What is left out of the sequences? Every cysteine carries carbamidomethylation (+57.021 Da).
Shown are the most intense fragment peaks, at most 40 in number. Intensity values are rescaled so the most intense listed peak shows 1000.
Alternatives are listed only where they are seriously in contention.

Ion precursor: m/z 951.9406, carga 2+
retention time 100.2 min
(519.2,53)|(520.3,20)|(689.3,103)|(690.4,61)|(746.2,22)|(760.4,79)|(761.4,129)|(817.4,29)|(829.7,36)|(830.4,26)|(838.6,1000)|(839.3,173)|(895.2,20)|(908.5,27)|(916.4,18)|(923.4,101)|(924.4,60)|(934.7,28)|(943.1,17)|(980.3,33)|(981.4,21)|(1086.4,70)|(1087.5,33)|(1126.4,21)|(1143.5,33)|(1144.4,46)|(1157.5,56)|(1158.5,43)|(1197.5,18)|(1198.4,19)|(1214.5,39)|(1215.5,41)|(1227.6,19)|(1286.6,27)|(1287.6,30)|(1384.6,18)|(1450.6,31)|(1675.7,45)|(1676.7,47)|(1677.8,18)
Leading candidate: NLPEYEAYYAGLNEEK
Assignment confidence: confident, 99%
Mods: none | Mass error: -0.9 ppm | Matched intensity: 75% | Bonds covered: 8 of 15
Explained peaks:
519.2,y4
520.3,y4 13C
689.3,y6
690.4,y6 13C
746.2,b6
760.4,y7
817.4,b7
838.6,y14(2+)
923.4,y8
924.4,y8 13C
980.3,b8
981.4,b8 13C
1086.4,y9
1087.5,y9 13C
1126.4,b9-NH3
1143.5,b9
1157.5,y10
1158.5,y10 13C
1197.5,b10-NH3
1214.5,b10
1286.6,y11
1384.6,b12
1675.7,y14
1676.7,y14 13C

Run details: Sample: Magallana gigas. Sample details: material: gill mitochondria; extract: phosphoprotein-enriched mitochondrial proteins. The proteins had been digested by trypsin. MS/MS fragmentation: CID. Fragment m/z values are accurate only to about 0.5.